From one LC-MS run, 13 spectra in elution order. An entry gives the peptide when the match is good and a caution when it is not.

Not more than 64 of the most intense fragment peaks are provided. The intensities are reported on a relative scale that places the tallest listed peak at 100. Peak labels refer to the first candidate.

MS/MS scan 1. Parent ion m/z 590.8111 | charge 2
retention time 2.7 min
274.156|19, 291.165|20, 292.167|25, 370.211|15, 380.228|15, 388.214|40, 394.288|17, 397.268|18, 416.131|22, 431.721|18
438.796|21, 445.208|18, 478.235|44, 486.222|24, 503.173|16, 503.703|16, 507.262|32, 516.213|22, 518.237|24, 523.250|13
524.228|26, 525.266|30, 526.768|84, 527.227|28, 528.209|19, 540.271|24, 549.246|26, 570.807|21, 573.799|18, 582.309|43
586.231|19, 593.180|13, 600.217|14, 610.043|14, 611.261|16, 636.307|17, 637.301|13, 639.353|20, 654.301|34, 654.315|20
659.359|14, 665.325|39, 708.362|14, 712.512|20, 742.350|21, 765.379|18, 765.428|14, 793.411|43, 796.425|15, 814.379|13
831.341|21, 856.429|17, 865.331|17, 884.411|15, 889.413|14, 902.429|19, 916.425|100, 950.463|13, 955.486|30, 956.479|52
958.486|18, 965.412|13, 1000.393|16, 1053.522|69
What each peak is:
291.17	y3
370.21	y4-H2O
388.21	y4
478.24	y9^2
507.26	y5-H2O
525.27	y5
526.77	y10^2
582.31	parent-NH3^2
636.31	y6-H2O
637.30	y6-NH3
654.32	y6
793.41	b7
955.49	y9
Top candidate: KPTISEHPGSK (good, 95%)

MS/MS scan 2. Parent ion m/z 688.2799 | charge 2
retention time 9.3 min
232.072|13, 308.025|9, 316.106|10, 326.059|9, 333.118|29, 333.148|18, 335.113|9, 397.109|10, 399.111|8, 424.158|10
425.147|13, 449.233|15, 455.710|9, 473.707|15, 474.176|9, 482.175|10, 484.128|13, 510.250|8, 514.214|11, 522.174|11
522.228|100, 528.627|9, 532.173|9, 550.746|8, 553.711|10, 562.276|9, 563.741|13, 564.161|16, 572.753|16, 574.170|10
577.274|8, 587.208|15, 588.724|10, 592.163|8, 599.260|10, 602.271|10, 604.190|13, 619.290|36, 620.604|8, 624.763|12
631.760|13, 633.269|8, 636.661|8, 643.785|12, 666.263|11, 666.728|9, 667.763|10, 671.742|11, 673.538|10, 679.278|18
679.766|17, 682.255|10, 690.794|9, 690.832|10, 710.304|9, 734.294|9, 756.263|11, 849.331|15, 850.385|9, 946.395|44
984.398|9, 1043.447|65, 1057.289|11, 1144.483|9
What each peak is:
232.07	b2
333.12	b3
473.71	y8^2
522.23	y9^2
562.28	y4
563.74	y10-H2O^2
572.75	y10^2
599.26	y11-H2O^2
602.27	y5-NH3
619.29	y5
679.28	parent-H2O^2
679.77	parent-NH3^2
849.33	y7
946.40	y8
1043.45	y9
1144.48	y10
Top candidate: C[Carbamidomethyl]ATPPDDGNLC[Carbamidomethyl]R (fair, 75%); or something unlisted (speculative, 25%)

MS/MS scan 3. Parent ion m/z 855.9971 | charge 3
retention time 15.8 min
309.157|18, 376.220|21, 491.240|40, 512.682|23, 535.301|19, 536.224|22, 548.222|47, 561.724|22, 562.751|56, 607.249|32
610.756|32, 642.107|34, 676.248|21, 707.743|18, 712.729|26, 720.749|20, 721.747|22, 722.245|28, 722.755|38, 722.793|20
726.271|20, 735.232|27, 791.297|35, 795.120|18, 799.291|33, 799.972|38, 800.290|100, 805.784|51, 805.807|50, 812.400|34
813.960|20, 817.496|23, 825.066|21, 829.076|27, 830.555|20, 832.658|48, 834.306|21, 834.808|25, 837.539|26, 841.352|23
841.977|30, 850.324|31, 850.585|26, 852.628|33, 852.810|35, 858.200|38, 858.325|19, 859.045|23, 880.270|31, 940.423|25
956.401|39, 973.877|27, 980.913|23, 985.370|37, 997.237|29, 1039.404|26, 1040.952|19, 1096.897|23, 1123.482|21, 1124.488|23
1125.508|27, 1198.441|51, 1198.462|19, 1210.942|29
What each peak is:
376.22	y3
491.24	y4
561.72	b9^2
562.75	y10^2
721.75	b11^2
722.25	b11^2+i
722.79	y12^2
735.23	b6
791.30	y13^2
805.81	b13^2
834.31	b14^2
834.81	b14^2+i
850.32	parent-NH3^3
956.40	y8
973.88	y16^2
985.37	b8
1124.49	y10
1198.46	y19^2
Top candidate: AVC[Carbamidomethyl]C[Carbamidomethyl]EDHIHC[Carbamidomethyl]C[Carbamidomethyl]PAGFTC[Carbamidomethyl]DTQK (good, 90%)

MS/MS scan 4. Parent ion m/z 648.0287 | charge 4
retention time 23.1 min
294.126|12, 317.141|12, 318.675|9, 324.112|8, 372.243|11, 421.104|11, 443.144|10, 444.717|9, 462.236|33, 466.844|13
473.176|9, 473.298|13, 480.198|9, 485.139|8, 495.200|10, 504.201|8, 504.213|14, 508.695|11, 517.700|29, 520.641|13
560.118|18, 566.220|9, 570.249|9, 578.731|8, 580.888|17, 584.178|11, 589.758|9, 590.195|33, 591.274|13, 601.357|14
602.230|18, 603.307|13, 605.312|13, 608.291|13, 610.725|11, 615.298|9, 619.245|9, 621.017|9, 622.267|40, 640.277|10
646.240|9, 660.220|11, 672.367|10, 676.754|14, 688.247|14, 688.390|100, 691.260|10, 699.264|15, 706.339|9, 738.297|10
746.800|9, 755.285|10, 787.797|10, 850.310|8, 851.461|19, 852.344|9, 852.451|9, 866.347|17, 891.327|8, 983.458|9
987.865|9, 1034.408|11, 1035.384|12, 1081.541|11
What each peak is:
317.14	int SQT
443.14	b3-H2O
473.30	y4
508.70	b8-H2O^2
517.70	b8^2
590.20	b4
601.36	y5
605.31	y10^2
688.39	y6
850.31	b6
851.46	y7
1034.41	b8
1081.54	y9
Top candidate: HYC[Carbamidomethyl]EPYT[Dehydrated]TWC[Carbamidomethyl]QETYSQTKPK (speculative, 20%); or HYC[Carbamidomethyl]EPYTT[Dehydrated]WC[Carbamidomethyl]QETYSQTKPK (speculative, 20%); or something unlisted (tentative, 60%)
The doubt is over which residue is modified.

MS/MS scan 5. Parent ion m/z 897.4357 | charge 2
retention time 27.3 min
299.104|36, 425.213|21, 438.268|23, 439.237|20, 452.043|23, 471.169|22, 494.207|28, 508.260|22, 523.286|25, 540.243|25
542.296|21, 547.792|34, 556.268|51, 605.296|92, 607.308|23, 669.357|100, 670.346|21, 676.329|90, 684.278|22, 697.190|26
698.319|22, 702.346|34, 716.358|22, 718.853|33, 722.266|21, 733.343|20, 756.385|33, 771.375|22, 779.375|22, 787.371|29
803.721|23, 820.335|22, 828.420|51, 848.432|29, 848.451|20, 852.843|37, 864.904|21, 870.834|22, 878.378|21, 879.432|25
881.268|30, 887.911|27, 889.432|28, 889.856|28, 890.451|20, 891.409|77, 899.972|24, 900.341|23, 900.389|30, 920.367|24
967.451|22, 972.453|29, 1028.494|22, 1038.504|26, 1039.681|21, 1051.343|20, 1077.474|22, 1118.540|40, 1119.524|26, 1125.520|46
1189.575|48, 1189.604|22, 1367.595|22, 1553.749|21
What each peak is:
508.26	y5
556.27	b5
605.30	y6
669.36	b6
676.33	y7
756.39	b7
787.37	y8-NH3
967.45	y9
972.45	b9-H2O
1038.50	y10
1118.54	b10
1125.52	y11
1189.58	b11
Top candidate: IQGQELSAYQAPSPPAH (good, 90%)

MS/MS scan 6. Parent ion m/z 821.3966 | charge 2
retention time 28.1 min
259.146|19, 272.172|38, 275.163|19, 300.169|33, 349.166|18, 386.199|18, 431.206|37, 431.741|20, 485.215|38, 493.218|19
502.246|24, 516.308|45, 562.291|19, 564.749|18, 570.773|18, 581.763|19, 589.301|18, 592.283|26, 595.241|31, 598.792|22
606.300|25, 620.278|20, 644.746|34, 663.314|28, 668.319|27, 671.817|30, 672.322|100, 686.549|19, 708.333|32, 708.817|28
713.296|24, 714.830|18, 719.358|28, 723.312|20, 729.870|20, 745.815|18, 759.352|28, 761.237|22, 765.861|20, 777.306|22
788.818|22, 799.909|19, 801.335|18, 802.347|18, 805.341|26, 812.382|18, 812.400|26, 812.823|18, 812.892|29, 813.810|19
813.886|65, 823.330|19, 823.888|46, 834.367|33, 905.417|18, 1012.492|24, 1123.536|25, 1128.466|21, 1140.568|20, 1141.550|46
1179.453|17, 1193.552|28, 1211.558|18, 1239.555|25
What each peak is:
272.17	a2
300.17	b2
386.20	y3-NH3
431.21	b3
502.25	b4
516.31	y4
570.77	y9^2
606.30	y10^2
663.31	y11-NH3^2
671.82	y11^2
719.36	y12-H2O^2
812.40	parent-H2O^2
812.89	parent-NH3^2
1012.49	y8
1123.54	y9-NH3
1140.57	y9
1239.56	b10
Top candidate: WLMAQQQQ[Ammonia-loss]ELQQK (speculative, 10%); or WLMAQQQ[Ammonia-loss]QELQQK (speculative, 10%); or WLMAQQ[Ammonia-loss]QQELQQK (speculative, 5%); or something unlisted (fair, 75%)
The doubt is over which residue is modified.

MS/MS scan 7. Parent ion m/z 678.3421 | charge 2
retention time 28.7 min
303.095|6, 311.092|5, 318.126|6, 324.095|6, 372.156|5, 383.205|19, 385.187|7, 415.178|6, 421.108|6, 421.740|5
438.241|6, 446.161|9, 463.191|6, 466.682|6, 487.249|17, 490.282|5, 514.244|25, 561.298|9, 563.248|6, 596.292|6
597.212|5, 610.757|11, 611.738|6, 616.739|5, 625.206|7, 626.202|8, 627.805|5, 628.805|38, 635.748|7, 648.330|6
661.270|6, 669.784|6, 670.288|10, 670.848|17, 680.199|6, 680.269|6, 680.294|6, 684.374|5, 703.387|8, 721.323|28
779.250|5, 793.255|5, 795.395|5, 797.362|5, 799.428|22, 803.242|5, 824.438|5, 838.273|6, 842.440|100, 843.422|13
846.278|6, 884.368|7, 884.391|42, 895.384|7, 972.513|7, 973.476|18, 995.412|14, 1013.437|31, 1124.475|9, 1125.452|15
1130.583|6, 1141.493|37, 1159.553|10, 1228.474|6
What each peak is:
383.21	b3
415.18	int PWM
487.25	y9^2
514.24	b4
628.81	y11^2
648.33	y6
824.44	y8-H2O
842.44	y8
973.48	y9
1159.55	y10
Top candidate: VPWMPPGK[Carbamyl]SSAR (speculative, 30%); or something unlisted (fair, 70%)

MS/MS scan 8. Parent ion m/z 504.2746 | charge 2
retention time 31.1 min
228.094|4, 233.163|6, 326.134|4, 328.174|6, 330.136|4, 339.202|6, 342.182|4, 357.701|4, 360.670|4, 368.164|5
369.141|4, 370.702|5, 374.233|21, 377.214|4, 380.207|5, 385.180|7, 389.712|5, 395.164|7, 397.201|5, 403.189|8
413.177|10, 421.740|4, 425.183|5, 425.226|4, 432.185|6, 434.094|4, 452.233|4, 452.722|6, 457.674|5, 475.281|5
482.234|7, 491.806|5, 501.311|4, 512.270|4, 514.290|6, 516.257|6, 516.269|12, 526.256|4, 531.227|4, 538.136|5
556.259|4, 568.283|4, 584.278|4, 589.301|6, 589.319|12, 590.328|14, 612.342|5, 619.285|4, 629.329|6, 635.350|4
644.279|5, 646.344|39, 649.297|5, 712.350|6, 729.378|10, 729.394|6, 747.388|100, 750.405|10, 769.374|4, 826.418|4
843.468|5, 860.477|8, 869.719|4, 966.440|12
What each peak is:
233.16	a2
374.23	y4
421.74	y10-H2O^2
475.28	y5
514.29	y6-H2O
589.32	y7
646.34	y8
729.38	y9-H2O
747.39	y9
860.48	y10
Top candidate: FITGGGTGLGK (firm, 99%)

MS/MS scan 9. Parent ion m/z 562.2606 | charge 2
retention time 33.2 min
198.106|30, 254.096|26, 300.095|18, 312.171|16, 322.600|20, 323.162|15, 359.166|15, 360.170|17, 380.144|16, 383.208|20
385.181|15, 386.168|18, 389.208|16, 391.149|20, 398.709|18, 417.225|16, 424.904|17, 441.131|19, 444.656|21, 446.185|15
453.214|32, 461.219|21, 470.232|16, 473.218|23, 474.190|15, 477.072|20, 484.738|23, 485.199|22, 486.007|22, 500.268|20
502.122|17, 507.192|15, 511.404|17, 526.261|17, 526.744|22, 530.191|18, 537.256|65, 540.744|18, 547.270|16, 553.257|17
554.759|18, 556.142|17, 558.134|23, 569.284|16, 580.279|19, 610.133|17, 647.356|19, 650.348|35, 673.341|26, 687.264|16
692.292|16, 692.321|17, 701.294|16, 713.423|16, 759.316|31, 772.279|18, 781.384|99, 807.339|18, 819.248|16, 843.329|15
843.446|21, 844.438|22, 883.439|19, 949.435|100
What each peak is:
254.10	b3-H2O
446.19	a5
461.22	y8^2
474.19	b5
526.74	y9^2
537.26	y4
553.26	parent-H2O^2
650.35	y5
701.29	b7
781.38	y6
Top candidate: AMS[Dehydrated]AMINFEK (speculative, 35%); or something unlisted (fair, 65%)

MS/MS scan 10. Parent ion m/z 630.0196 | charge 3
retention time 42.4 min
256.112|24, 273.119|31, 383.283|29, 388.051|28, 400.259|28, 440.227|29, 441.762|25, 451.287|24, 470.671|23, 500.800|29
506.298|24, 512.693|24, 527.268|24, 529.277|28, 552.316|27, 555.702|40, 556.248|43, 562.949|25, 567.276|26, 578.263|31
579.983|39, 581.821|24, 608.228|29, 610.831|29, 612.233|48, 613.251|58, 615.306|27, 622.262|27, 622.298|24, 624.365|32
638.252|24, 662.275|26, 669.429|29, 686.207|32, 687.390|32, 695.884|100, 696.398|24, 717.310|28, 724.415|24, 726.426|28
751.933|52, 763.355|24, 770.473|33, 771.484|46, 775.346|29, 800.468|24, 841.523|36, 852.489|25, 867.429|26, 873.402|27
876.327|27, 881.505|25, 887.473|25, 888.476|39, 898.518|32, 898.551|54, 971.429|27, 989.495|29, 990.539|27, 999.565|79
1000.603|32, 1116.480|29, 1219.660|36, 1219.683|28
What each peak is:
273.12	b3
400.26	y4
669.43	y6
726.43	b8
751.93	y14^2
770.47	y7
881.51	y8-NH3
898.55	y8
990.54	b10
1219.68	y11
Top candidate: NASLIGLGYTQTLRPGVK (fair, 65%); or something unlisted (speculative, 35%)

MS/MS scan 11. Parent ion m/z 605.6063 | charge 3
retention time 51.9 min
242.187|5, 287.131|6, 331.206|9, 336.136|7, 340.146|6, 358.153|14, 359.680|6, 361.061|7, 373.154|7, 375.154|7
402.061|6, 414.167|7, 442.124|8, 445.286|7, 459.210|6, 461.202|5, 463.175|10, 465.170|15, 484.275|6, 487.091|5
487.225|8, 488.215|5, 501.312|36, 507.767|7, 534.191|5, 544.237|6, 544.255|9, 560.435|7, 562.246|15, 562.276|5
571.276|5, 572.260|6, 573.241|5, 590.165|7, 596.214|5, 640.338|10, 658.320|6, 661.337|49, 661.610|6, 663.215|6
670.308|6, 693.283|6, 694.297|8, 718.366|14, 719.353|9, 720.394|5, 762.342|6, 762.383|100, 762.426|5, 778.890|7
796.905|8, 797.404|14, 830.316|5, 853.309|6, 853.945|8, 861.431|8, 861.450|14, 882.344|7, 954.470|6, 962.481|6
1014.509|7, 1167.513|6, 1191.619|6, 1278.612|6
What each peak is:
331.21	y3
336.14	int FGM
340.15	b3-H2O
358.15	b3
484.28	y5-NH3
501.31	y5
544.24	b5-H2O
562.25	b5
661.34	y6
693.28	b6
762.38	y7
853.31	b7
861.45	y8
Top candidate: EVEFGMC[Carbamidomethyl]TVTC[Carbamidomethyl]GIGVR (firm, 99%)

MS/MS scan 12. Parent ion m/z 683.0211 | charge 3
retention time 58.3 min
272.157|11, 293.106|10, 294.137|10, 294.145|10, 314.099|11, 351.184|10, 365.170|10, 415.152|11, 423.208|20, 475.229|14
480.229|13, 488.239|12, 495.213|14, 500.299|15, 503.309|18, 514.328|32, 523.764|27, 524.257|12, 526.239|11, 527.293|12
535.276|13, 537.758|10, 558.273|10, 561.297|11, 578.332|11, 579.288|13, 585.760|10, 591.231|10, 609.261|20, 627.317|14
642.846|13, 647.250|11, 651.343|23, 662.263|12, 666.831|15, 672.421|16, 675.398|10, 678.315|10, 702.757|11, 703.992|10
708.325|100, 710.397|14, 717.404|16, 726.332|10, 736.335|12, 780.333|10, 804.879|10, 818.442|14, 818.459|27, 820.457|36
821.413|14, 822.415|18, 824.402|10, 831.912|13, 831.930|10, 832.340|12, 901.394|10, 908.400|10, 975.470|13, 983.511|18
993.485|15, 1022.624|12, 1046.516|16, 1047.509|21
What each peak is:
294.15	y2
351.18	b3
480.23	b4
488.24	b9-H2O^2
523.76	b10-H2O^2
524.26	b10-NH3^2
561.30	y4-NH3
578.33	y4
609.26	b5
708.33	b6
820.46	y6
821.41	b7
975.47	b9-H2O
983.51	y7
993.49	b9
1046.52	b10-H2O
1047.51	b10-NH3
Top candidate: NVHEEVIATAYEIIK[Carbamyl]M[Oxidation]K (fair, 80%); or NVHEEVIATAYEIIKM[Oxidation]K[Carbamyl] (speculative, 10%)
The doubt is over which residue is modified.

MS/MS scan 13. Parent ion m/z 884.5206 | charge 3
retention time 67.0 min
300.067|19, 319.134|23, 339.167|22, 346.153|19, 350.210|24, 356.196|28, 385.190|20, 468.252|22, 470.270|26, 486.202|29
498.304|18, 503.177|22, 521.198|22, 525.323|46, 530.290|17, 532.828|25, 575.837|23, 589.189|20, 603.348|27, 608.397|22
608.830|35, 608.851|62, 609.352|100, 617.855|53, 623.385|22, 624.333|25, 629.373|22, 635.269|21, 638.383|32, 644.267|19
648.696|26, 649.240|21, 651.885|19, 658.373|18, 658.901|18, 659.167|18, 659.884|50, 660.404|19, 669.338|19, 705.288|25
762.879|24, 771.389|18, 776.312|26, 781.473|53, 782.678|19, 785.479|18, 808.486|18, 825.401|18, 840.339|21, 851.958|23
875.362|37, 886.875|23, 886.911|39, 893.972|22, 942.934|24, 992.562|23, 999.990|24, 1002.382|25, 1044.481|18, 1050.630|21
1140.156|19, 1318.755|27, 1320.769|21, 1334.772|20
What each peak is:
356.20	b5
525.32	y9^2
575.84	y10^2
608.85	b13-H2O^2
609.35	b13-NH3^2
617.86	b13^2
658.90	b14-NH3^2
659.88	y12^2
1140.16	y21-NH3^2
1318.76	y12
Top candidate: GVAGALRPLVQATVPATPKPPVLDLK[Carbamyl] (speculative, 35%); or something unlisted (fair, 65%)

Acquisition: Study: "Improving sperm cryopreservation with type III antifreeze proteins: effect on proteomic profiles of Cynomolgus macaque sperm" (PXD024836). Experimental condition: organism: Macaca fascicularis; material: sperm. Enzyme: trypsin. Analysis was carried out on timsTOF Pro.